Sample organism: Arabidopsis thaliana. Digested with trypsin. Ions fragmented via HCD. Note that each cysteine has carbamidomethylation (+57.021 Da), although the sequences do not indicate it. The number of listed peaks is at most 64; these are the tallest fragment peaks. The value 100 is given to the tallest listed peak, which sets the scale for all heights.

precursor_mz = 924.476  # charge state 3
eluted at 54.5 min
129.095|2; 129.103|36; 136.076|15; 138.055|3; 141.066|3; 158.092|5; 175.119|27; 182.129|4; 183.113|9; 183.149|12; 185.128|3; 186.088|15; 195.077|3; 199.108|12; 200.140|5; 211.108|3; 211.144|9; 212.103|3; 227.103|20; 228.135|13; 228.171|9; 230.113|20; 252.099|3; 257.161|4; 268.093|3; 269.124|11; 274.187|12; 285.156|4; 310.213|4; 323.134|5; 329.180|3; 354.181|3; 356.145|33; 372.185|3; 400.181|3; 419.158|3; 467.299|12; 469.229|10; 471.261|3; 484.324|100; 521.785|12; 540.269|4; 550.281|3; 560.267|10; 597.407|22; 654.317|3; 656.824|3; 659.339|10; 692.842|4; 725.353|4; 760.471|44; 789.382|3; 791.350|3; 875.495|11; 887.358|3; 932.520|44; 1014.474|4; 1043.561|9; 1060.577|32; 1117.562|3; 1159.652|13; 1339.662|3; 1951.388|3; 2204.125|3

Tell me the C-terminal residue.
R, that is, arginine.

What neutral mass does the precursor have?
2770.406 Da [(m/z − 1.00728) × 3].

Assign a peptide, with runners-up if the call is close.
VKAGDSTPEELANATQVQGDYLPIVR
P(correct): 99%

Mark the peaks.
y1 = 175.119; y2 = 274.187; y4 = 484.324; y5 = 597.407; y6 = 760.471; y7 = 875.495; y8 = 932.520; y9 = 1060.577; y10 = 1159.652; b2 = 228.171; b5 = 471.261; b7 = 659.339; b10 = 1014.474; b13++ = 656.824; y1-NH3 = 158.092; y2-NH3 = 257.161; y4-NH3 = 467.299; y9-NH3 = 1043.561; y9-H2O++ = 521.785; b2-NH3 = 211.144; internal LA = 185.128; internal AN = 186.088; internal TP = 199.108; internal KA = 200.140; internal TQ-H2O = 212.103; internal PE = 227.103; internal QV = 228.135; internal TQ = 230.113; internal VQG = 285.156; internal PIV = 310.213; internal TQV = 329.180; internal PEE = 356.145; internal KAGD = 372.185; internal VQGD = 400.181; internal PEEL = 469.229; internal PEELA = 540.269; Imm-Y = 136.076

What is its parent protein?
Large ribosomal subunit protein eL13z (RPL13B, P41127), residues 132 to 157; the same sequence is also encoded elsewhere (other genes: 1).

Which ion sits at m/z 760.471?
m/z 760.471 = y6; the last 6 residues (YLPIVR), charge 1+.

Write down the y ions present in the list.
y1, y2, y4, y5, y6, y7, y8, y9 and y10.

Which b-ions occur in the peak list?
b2, b5, b7, b10 and b13.